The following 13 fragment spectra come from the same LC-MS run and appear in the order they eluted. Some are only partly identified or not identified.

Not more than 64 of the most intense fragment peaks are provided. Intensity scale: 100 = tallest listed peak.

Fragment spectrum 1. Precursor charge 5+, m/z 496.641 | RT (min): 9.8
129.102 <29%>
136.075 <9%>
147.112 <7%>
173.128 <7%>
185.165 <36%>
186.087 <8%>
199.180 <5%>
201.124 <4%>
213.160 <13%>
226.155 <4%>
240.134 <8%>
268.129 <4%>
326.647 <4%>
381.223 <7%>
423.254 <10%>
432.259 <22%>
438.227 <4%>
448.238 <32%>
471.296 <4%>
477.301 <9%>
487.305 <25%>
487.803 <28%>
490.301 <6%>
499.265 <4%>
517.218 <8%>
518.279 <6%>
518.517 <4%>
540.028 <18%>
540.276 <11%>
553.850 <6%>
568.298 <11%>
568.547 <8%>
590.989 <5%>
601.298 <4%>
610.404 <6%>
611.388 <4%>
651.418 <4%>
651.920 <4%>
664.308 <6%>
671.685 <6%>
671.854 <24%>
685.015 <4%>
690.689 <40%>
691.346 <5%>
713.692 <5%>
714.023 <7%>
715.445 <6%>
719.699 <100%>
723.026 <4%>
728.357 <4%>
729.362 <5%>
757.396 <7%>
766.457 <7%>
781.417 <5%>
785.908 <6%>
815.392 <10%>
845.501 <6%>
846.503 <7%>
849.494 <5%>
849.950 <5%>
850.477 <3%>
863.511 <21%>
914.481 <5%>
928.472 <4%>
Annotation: 517.218 = b4, 499.265 = y5-H2O, 136.075 = immonium Y
Leading candidate: MRNDYNEQVQKENNAKAEAAR (60%)

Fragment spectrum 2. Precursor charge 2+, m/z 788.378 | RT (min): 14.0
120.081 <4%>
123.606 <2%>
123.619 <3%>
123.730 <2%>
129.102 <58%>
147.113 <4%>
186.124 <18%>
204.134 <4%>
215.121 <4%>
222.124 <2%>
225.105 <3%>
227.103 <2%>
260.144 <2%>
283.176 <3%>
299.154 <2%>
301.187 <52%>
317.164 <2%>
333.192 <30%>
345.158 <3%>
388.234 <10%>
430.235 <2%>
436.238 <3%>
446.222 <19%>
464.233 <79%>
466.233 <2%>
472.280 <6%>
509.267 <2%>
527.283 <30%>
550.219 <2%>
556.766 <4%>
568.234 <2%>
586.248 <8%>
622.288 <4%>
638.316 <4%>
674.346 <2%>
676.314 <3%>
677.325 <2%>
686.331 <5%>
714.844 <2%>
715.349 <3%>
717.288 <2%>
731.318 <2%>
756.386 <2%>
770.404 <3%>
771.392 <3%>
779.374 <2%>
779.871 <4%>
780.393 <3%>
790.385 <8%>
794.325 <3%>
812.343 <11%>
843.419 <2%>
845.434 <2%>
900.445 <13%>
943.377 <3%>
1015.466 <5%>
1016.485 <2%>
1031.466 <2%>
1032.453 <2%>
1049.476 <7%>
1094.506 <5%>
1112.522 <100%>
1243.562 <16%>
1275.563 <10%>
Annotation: 147.113 = y1 +K, 204.134 = y2 +G, 301.187 = y3 +P, 430.235 = y4 +E, 527.283 = y5 +P, 756.386 = y7 +TQ, 843.419 = y8 +S, 900.445 = y9 +G, 1015.466 = y10 +D, 1112.522 = y11 +P, 556.766 = y11^2, 1243.562 = y12 +M, 622.288 = y12^2, 686.331 = y13^2 +K, 714.844 = y14^2 +G, 333.192 = b3 +FGK, 464.233 = b4 +M, 676.314 = b6 +PD, 1049.476 = b10, 1275.563 = b12 +PE, 129.102 = y1-H2O, 186.124 = y2-H2O, 283.176 = y3-H2O, 509.267 = y5-H2O, 638.316 = y6-NH3, 1094.506 = y11-H2O, 677.325 = y13-H2O^2, 446.222 = b4-H2O, 1031.466 = b10-H2O, 1032.453 = b10-NH3, 436.238 = a4, 779.374 = p-H2O^2, 779.871 = p-NH3^2, 227.103 = internal PE, 260.144 = internal KM, 317.164 = internal GKM, 586.248 = internal PDGSTQ, 120.081 = immonium F, 715.349 = y14^2 13C
Leading candidate: FGKMPDGSTQPEPGK (99%)
Cleavages seen: 13 of 14; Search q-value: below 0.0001

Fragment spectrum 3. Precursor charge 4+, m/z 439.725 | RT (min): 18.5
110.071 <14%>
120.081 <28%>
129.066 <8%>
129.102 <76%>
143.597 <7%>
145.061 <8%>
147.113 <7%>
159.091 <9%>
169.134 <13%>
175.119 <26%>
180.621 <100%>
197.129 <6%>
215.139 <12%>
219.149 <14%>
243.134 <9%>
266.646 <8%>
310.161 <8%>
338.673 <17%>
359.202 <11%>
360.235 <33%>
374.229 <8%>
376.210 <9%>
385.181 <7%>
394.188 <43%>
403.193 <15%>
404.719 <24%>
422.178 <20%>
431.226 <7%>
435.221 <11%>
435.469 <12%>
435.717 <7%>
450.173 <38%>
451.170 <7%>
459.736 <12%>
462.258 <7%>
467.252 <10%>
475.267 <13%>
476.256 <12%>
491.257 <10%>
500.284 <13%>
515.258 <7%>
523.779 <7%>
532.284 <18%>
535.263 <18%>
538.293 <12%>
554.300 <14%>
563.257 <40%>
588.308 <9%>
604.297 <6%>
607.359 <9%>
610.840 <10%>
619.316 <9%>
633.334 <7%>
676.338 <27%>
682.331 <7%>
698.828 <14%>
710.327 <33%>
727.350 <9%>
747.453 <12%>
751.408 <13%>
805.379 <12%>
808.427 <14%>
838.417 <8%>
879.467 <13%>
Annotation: 175.119 = y1 +R, 360.235 = y3 +GK, 180.621 = y3^2, 475.267 = y4 +D, 159.091 = y4^3, 532.284 = y5 +G, 266.646 = y5^2, 619.316 = y6 +S, 310.161 = y6^2, 676.338 = y7 +G, 338.673 = y7^2, 805.379 = y8 +E, 403.193 = y8^2, 459.736 = y9^2 +L, 523.779 = y10^2 +K, 450.173 = b4, 563.257 = b5 +L, 710.327 = b6 +F, 838.417 = b7 +K, 476.256 = b8^2 +L, 698.828 = b13^2, 143.597 = y2-NH3^2, 515.258 = y5-NH3, 394.188 = y8-H2O^2, 588.308 = y11-H2O^2, 467.252 = b8-H2O^2, 604.297 = b11-NH3^2, 422.178 = a4, 535.263 = a5, 682.331 = a6, 435.221 = p-H2O^4, 435.469 = p-NH3^4, 145.061 = internal GS, 215.139 = internal LE-CO, 243.134 = internal LE, 110.071 = immonium H, 120.081 = immonium F, 435.717 = p-NH3^4 13C
Leading candidate: (-17.03)-QSNHLFKLEGSGDGKR (99%)
Cleavages seen: 11 of 15; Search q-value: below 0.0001

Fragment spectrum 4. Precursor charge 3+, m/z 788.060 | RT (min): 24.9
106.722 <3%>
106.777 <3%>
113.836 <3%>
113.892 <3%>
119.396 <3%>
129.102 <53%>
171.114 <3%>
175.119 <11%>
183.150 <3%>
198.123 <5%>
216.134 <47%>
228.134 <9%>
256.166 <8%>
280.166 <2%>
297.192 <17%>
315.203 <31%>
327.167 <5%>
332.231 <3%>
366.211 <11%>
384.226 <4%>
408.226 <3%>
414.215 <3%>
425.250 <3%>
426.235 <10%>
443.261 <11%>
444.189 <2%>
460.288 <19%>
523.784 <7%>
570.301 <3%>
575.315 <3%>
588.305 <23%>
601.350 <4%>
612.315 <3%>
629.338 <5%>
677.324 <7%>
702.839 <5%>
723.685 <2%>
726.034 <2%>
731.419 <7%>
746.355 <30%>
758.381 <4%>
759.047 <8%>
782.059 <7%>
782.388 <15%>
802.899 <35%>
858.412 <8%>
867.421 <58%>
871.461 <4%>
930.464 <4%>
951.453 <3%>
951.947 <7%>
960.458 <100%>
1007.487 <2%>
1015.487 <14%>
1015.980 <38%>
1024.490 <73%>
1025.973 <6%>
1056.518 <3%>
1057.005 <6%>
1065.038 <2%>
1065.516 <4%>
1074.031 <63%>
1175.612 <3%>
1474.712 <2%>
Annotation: 175.119 = y1 +R, 460.288 = y4 +TAL, 575.315 = y5 +D, 731.419 = y6 +R, 366.211 = y6^2, 523.784 = y9^2 +VTD, 1175.612 = y10 +E, 588.305 = y10^2, 702.839 = y12^2 +ND, 746.355 = y13^2 +S, 802.899 = y14^2 +I, 867.421 = y15^2 +E, 960.458 = y16^2 +W, 1024.490 = y17^2 +Q, 1074.031 = y18^2 +V, 759.047 = y19^3 +K, 216.134 = b2 +SK, 315.203 = b3 +V, 443.261 = b4 +Q, 629.338 = b5 +W, 758.381 = b6 +E, 871.461 = b7 +I, 951.947 = b16^2, 930.464 = y8-NH3, 858.412 = y15-H2O^2, 951.453 = y16-H2O^2, 1015.487 = y17-H2O^2, 1015.980 = y17-NH3^2, 1065.516 = y18-NH3^2, 198.123 = b2-H2O, 297.192 = b3-H2O, 425.250 = b4-H2O, 426.235 = b4-NH3, 612.315 = b5-NH3, 601.350 = a5, 782.059 = p-H2O^3, 782.388 = p-NH3^3, 228.134 = internal VQ, 414.215 = internal VQW, 444.189 = internal QWE
Leading candidate: SKVQWEISNDEVTDRDTALR (99%)
Cleavages seen: 14 of 19; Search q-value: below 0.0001

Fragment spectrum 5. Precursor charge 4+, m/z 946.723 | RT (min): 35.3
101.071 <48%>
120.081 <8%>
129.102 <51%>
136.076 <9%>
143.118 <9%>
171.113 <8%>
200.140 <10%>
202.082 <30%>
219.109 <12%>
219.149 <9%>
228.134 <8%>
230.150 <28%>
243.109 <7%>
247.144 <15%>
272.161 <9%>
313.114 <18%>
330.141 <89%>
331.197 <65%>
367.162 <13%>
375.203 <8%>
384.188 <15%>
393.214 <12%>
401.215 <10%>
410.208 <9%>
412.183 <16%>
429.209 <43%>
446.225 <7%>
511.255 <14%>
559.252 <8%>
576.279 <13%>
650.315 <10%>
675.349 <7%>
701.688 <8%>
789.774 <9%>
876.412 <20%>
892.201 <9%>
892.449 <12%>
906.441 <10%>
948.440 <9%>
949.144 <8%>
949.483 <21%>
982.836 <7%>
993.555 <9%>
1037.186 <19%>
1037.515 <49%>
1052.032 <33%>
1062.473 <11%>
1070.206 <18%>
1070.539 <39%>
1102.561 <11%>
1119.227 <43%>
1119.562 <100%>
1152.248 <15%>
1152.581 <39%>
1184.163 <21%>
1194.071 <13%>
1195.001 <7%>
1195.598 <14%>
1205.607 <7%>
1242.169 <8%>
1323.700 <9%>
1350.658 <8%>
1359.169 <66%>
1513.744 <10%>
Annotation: 331.197 = y3 +PSK, 446.225 = y4 +D, 650.315 = y6 +GF, 876.412 = y8 +PE, 1062.473 = y10 +DA, 1052.032 = y19^2, 701.688 = y19^3, 1102.561 = y20^2 +T, 1359.169 = y25^2, 906.441 = y25^3, 949.144 = y26^3 +K, 982.836 = y27^3 +T, 1037.186 = y28^3 +Y, 1070.206 = y29^3 +V, 1119.227 = y30^3 +F, 1152.248 = y31^3 +V, 202.082 = b2 +SN, 330.141 = b3 +Q, 429.209 = b4 +V, 576.279 = b5 +F, 675.349 = b6 +V, 1119.562 = b20^2, 129.102 = y1-H2O, 1350.658 = y25-NH3^2, 313.114 = b3-NH3, 412.183 = b4-NH3, 559.252 = b5-NH3, 401.215 = a4, 200.140 = internal QV-CO, 219.149 = internal VF-CO, 228.134 = internal QV, 230.150 = internal TK, 243.109 = internal NQ, 247.144 = internal VF, 375.203 = internal QVF, 393.214 = internal YTK, 410.208 = internal FVY, 511.255 = internal FVYT, 101.071 = immonium Q, 120.081 = immonium F, 136.076 = immonium Y, 949.483 = y26^3 13C, 1037.515 = y28^3 13C, 1070.539 = y29^3 13C, 1152.581 = y31^3 13C
Leading candidate: SNQVFVYTKPGMDITPTVMKELNKDAPEGFDPSK (90%)
Cleavages seen: 16 of 33; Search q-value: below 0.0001

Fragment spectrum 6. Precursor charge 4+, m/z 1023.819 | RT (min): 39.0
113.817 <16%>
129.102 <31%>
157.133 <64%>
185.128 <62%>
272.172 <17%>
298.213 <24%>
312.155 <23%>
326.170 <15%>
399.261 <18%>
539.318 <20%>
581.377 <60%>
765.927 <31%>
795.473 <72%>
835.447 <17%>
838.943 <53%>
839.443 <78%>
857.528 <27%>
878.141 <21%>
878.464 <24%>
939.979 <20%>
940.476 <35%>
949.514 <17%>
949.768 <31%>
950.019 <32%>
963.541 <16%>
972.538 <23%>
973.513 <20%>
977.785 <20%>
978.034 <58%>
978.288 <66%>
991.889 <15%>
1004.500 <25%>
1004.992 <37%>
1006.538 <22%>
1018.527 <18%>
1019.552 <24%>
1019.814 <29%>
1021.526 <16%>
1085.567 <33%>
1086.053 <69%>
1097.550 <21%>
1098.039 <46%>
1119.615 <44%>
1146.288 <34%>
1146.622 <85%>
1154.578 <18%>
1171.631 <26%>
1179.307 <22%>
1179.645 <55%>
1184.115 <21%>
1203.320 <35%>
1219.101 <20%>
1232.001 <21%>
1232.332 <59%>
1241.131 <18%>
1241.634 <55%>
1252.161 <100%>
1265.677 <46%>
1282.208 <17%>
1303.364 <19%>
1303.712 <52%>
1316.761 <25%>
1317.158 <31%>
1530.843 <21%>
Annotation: 272.172 = y2 +PR, 581.377 = y5 +PVI, 857.528 = y7 +YL, 1119.615 = y9 +FD, 1530.843 = y12 +PWK, 765.927 = y12^2, 1252.161 = y21^2, 1146.288 = y29^3, 1179.307 = y30^3 +V, 1232.001 = y32^3 +SA, 1265.677 = y33^3 +T, 949.514 = y33^4, 1303.364 = y34^3 +I, 977.785 = y34^4, 185.128 = b2 +AI, 298.213 = b3 +I, 399.261 = b4 +T, 795.473 = b15^2, 991.889 = b27^3, 950.019 = y16-NH3^2, 539.318 = b6-H2O, 157.133 = a2, 1019.552 = p-NH3^4, 949.768 = y33^4 13C, 978.034 = y34^4 13C, 978.288 = y34^4 13C2, 1146.622 = y29^3 13C, 1179.645 = y30^3 13C, 1232.332 = y32^3 13C
Leading candidate: AIITSAVGHLLEQKKPMTEEGKSLPWKFDYLPVIPR (90%)
Cleavages seen: 11 of 35; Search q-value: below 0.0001

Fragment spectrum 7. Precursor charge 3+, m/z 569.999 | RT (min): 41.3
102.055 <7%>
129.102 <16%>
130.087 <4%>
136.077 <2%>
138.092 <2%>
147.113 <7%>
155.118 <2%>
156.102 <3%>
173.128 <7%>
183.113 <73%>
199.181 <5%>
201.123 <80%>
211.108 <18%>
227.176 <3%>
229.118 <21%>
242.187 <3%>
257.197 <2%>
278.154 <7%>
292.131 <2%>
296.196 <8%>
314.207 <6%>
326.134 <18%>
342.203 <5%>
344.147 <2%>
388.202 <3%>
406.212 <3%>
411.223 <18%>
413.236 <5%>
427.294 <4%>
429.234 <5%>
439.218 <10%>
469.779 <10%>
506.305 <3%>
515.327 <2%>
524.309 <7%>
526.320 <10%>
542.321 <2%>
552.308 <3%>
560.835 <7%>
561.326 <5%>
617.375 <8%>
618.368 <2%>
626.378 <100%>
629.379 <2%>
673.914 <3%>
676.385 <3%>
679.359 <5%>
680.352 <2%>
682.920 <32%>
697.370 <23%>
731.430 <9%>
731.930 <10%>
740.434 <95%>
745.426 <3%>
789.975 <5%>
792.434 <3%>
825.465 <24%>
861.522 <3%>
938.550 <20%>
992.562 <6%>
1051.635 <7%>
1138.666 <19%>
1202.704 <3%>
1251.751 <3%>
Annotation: 147.113 = y1 +K, 278.154 = y2 +M, 406.212 = y3 +Q, 697.370 = y5 +KY, 825.465 = y6 +K, 413.236 = y6^2, 938.550 = y7 +L, 469.779 = y7^2, 1051.635 = y8 +L, 526.320 = y8^2, 1138.666 = y9 +S, 1251.751 = y10 +I, 626.378 = y10^2, 682.920 = y11^2 +L, 740.434 = y12^2 +D, 789.975 = y13^2 +V, 229.118 = b2 +EV, 344.147 = b3 +D, 506.305 = b9^2, 129.102 = y1-H2O, 130.087 = y1-NH3, 388.202 = y3-H2O, 560.835 = y9-H2O^2, 561.326 = y9-NH3^2, 617.375 = y10-H2O^2, 673.914 = y11-H2O^2, 731.430 = y12-H2O^2, 211.108 = b2-H2O, 326.134 = b3-H2O, 439.218 = b4-H2O, 552.308 = b5-H2O, 102.055 = a1, 201.123 = a2, 199.181 = internal LI-CO, 227.176 = internal LI, 242.187 = internal LK, 257.197 = internal KK, 292.131 = internal YQ, 296.196 = internal LIS-H2O, 314.207 = internal LIS, 342.203 = internal DLI, 427.294 = internal LISL, 429.234 = internal DLIS, 136.077 = immonium Y, 731.930 = y12-H2O^2 13C
Leading candidate: EVDLISLLKKYQMK (99%)
Cleavages seen: 12 of 13; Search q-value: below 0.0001

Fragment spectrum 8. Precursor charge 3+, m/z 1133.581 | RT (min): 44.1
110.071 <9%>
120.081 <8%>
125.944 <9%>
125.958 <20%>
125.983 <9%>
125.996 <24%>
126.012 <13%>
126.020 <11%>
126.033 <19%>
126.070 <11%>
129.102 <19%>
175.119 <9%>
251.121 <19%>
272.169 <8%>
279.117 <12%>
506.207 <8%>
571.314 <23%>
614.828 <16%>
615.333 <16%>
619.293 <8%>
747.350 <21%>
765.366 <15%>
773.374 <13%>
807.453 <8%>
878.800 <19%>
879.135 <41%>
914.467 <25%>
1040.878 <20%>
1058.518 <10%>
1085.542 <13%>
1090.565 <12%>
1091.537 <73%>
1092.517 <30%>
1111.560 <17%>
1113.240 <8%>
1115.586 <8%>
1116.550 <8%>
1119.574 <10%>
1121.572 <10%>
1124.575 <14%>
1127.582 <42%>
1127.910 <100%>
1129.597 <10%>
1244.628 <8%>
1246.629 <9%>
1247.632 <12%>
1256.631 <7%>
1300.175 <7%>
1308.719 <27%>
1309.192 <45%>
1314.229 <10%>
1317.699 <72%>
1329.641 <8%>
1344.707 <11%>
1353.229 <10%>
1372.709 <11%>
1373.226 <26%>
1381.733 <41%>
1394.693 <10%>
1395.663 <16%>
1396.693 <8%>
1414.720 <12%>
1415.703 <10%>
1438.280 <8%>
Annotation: 571.314 = y4, 773.374 = y6 +SD, 914.467 = y15^2, 1317.699 = y23^2, 1353.229 = y24^2 +A, 1381.733 = y25^2 +G, 1438.280 = y26^2 +L, 1040.878 = y29^3 +SGT, 279.117 = b2 +MF, 765.366 = b8, 1414.720 = b27^2, 129.102 = y1-H2O, 1309.192 = y23-NH3^2, 1344.707 = y24-NH3^2, 1372.709 = y25-H2O^2, 1373.226 = y25-NH3^2, 506.207 = b5-H2O, 619.293 = b6-H2O, 747.350 = b8-H2O, 251.121 = a2, 1127.582 = p-H2O^3, 1127.910 = p-NH3^3, 110.071 = immonium H, 120.081 = immonium F
Leading candidate: MFSGTLGAPPTVAILDNLSRELARDSDRHMK (90%)
Cleavages seen: 8 of 30; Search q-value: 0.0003

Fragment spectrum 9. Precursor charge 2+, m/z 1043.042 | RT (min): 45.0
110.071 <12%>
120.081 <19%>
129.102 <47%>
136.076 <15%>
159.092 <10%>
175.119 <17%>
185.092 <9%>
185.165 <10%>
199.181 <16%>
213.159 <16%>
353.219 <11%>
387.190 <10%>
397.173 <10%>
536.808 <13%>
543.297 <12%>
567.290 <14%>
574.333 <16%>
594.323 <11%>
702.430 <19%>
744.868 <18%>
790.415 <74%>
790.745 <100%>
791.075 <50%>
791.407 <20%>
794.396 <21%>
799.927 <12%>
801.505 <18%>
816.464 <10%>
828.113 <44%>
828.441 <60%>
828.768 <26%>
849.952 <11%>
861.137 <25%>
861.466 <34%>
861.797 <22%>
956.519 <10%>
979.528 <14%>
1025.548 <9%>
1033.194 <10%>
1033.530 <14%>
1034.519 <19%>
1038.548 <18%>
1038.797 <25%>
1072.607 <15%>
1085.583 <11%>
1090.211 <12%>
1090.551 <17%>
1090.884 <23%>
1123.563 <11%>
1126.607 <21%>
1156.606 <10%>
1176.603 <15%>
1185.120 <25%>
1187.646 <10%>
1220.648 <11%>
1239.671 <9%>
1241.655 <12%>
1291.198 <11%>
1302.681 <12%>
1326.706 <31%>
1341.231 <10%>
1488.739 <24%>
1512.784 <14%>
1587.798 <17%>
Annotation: 175.119 = y1 +R, 816.464 = y7, 979.528 = y8 +Y, 1126.607 = y9 +F, 1239.671 = y10 +L, 1326.706 = y11 +S, 1512.784 = y12 +W, 849.952 = y13^2 +W, 387.190 = b4, 543.297 = y5-NH3, 1034.519 = p-NH3^2, 120.081 = immonium F, 136.076 = immonium Y, 159.092 = immonium W
Leading candidate: SALDWWSLFYQKAEGKR (90%)
Cleavages seen: 8 of 16; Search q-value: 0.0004

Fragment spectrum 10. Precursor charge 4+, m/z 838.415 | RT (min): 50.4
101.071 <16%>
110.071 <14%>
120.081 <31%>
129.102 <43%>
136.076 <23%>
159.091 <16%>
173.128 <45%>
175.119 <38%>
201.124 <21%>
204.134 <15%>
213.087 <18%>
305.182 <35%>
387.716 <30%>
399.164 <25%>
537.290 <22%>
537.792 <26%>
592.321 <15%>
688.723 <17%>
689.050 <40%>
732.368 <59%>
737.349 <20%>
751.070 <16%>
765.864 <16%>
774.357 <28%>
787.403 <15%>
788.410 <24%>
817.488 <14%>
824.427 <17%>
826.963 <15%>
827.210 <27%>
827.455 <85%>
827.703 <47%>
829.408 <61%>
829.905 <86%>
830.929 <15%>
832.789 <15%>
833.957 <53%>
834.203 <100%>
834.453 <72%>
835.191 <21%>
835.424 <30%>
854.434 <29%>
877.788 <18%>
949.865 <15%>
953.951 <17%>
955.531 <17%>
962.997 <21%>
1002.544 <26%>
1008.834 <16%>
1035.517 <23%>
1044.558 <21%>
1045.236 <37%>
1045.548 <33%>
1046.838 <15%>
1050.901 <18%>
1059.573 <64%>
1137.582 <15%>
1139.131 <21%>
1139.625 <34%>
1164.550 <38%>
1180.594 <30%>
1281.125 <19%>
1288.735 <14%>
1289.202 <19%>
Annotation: 175.119 = y1 +R, 592.321 = y5, 962.997 = y17^2, 1180.594 = y21^2, 787.403 = y21^3, 877.788 = y24^3 +ASI, 201.124 = b2 +LS, 1035.517 = y18-H2O^2, 173.128 = a2, 101.071 = immonium Q, 120.081 = immonium F, 136.076 = immonium Y
Leading candidate: LSDEQFASISNAYGTDARDVFELTKAFAQR (60%)

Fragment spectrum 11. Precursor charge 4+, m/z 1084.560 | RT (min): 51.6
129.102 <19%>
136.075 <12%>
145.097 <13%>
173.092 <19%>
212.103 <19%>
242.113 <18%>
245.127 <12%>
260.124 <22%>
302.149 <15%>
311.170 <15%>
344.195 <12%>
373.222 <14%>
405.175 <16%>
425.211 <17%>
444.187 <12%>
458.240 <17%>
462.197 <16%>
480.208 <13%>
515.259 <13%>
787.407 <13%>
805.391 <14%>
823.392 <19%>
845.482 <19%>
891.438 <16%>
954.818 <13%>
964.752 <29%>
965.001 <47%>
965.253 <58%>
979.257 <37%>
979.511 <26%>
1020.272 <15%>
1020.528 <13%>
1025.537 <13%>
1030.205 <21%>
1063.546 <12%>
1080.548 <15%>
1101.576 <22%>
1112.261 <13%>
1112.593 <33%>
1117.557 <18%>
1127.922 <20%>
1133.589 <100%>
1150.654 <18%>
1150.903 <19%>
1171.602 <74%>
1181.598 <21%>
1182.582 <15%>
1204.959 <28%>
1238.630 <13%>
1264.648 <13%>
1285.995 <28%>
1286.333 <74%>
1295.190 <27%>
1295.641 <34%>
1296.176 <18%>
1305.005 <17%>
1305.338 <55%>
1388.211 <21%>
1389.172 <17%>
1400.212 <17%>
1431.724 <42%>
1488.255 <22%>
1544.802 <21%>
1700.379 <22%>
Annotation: 1117.557 = y19^2, 1181.598 = y20^2 +Q, 1388.211 = y24^2, 1431.724 = y25^2 +S, 954.818 = y25^3, 1488.255 = y26^2 +L, 1544.802 = y27^2 +L, 1030.205 = y27^3, 1133.589 = y30^3 +PNV, 1171.602 = y31^3 +N, 1285.995 = y34^3 +PFV, 1305.005 = y35^3 +G, 173.092 = b2 +TA, 260.124 = b3 +S, 480.208 = b5 +YG, 823.392 = b8 +PFV, 245.127 = y2-NH3, 242.113 = b3-H2O, 405.175 = b4-H2O, 462.197 = b5-H2O, 805.391 = b8-H2O, 145.097 = a2, 302.149 = internal GPF, 311.170 = internal VNP, 344.195 = internal PFV, 425.211 = internal VNPN, 458.240 = internal PFVN, 136.075 = immonium Y, 1286.333 = y34^3 13C, 1305.338 = y35^3 13C
Leading candidate: TASYGPFVNPNVLLSSVNLQNAKTQEELQSLLERAM(+15.99)NSR (90%)
Cleavages seen: 12 of 38; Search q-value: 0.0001

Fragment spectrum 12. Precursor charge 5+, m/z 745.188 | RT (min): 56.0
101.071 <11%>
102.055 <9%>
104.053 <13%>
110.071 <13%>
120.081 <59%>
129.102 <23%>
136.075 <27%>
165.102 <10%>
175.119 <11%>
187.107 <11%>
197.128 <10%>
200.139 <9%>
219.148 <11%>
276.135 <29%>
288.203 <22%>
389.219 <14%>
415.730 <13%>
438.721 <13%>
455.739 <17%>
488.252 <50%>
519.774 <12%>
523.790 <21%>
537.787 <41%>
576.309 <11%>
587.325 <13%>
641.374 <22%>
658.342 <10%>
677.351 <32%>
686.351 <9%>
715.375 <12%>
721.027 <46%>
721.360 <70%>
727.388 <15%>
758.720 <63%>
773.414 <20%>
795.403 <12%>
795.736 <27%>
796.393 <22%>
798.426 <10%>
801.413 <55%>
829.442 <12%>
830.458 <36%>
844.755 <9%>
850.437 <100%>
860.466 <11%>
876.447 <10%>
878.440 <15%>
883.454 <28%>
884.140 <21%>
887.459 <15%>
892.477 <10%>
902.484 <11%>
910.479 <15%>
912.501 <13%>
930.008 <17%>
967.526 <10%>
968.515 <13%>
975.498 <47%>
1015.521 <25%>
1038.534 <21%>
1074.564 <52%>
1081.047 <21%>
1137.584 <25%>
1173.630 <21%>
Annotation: 175.119 = y1 +R, 288.203 = y2 +L, 773.414 = y6, 910.479 = y7 +H, 455.739 = y7^2, 1038.534 = y9 +GA, 519.774 = y9^2, 576.309 = y10^2 +L, 686.351 = y12^2 +GY, 658.342 = y18^3, 1015.521 = y19^2 +G, 677.351 = y19^3, 1081.047 = y20^2 +M, 721.027 = y20^3, 1137.584 = y21^2 +L, 758.720 = y21^3, 801.413 = y22^3 +Q, 850.437 = y23^3 +F, 883.454 = y24^3 +V, 197.128 = b2 +VP, 860.466 = b8, 975.498 = b9 +D, 488.252 = b9^2, 1074.564 = b10 +V, 537.787 = b10^2, 1173.630 = b11 +V, 587.325 = b11^2, 641.374 = y5-H2O, 892.477 = y7-H2O, 276.135 = internal FQ, 389.219 = internal PYK, 101.071 = immonium Q, 102.055 = immonium E, 104.053 = immonium M, 110.071 = immonium H, 120.081 = immonium F, 136.075 = immonium Y, 721.360 = y20^3 13C
Leading candidate: VPYKGMLADVVFQLMGGLRSGMGYLGAHNLEELR (99%)
Cleavages seen: 17 of 33; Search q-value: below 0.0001

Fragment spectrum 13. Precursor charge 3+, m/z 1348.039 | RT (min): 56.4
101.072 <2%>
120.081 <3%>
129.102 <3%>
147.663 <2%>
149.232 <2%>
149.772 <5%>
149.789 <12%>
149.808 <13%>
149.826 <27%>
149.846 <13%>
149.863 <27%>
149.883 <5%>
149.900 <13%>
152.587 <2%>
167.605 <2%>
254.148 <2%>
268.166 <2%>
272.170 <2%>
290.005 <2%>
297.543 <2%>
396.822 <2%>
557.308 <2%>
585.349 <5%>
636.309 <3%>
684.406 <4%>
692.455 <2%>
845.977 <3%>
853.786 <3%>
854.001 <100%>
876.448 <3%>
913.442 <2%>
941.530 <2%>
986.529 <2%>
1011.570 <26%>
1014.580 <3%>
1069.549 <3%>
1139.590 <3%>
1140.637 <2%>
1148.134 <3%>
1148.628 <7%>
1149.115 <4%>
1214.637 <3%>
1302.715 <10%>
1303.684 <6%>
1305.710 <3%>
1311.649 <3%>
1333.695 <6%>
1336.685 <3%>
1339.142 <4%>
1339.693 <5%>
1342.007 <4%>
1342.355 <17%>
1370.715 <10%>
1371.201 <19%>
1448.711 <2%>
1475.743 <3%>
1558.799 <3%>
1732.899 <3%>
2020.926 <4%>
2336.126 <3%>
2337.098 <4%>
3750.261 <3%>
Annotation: 272.170 = y2 +PR, 585.349 = y5 +NAK, 684.406 = y12^2, 854.001 = y15^2 +PLE, 1011.570 = y18^2 +SID, 1148.134 = y21^2 +GTD, 1370.715 = y25^2, 557.308 = b5, 1302.715 = b12, 2020.926 = b19, 2336.126 = b22 +SID, 1139.590 = y21-NH3^2, 1475.743 = y27-H2O^2, 254.148 = b3-H2O, 986.529 = b9-NH3, 1342.007 = p-H2O^3, 1342.355 = p-NH3^3, 1148.628 = y21^2 13C
Leading candidate: SLAERIVYAAIDMANEGTDSIDPLEVITRAIENAKPR (60%)

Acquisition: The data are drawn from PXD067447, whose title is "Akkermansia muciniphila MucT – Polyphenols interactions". The analysed material came from Akkermansia muciniphila ATCC BAA-835. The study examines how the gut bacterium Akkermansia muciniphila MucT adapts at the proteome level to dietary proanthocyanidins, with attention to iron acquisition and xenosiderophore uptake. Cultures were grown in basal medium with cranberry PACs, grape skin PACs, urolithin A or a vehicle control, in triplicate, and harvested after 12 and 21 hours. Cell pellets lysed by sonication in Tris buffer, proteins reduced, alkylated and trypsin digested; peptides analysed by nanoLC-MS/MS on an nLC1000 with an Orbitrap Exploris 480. Conditions of this sample: strain: MucT (ATCC BAA-835); material: cells; medium: basal medium; treatment: vehicle control; time: 12 h. Enzymatic digestion was performed using trypsin. Instrument and fragmentation method: Orbitrap Exploris 480, HCD.